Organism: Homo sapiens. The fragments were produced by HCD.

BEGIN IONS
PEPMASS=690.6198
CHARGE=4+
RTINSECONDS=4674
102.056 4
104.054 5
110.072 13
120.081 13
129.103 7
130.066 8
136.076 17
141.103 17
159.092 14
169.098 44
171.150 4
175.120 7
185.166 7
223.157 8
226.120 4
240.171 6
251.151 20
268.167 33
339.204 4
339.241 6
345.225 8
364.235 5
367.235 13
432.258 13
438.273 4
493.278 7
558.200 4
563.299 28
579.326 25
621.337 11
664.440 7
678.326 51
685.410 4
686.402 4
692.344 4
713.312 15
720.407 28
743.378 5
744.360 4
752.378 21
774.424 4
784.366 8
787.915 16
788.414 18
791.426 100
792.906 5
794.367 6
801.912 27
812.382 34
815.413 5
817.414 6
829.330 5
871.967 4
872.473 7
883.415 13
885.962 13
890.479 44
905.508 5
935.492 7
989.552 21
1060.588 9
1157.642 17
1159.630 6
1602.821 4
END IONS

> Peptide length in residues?
26 residues long.

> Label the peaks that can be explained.
y6 678.33
y8 890.48
int(AP) 169.10
int(VAP) 268.17
y5 563.30
b6 720.41
b15^2+ 801.91
y11^2+ 579.33
b14^2+ 752.38
y9 989.55
b2 251.15
int(AP-CO) 141.10
y11 1157.64
b17^2+ 885.96
int(VPAV) 367.24
imm H 110.07
y4 432.26
b5 621.34
y10 1060.59
y3 345.23
a2 223.16
y1 175.12
b18^2+ 935.49
b4 493.28
y8-H2O 872.47
imm M 104.05
b15-H2O^2+ 792.91
b14-H2O^2+ 743.38
b3 364.24
b15 1602.82
b7-NH3 774.42
imm E 102.06

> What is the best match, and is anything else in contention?
HLLEQVAPKGDEEGVPAVVIDMSGLR - 0.99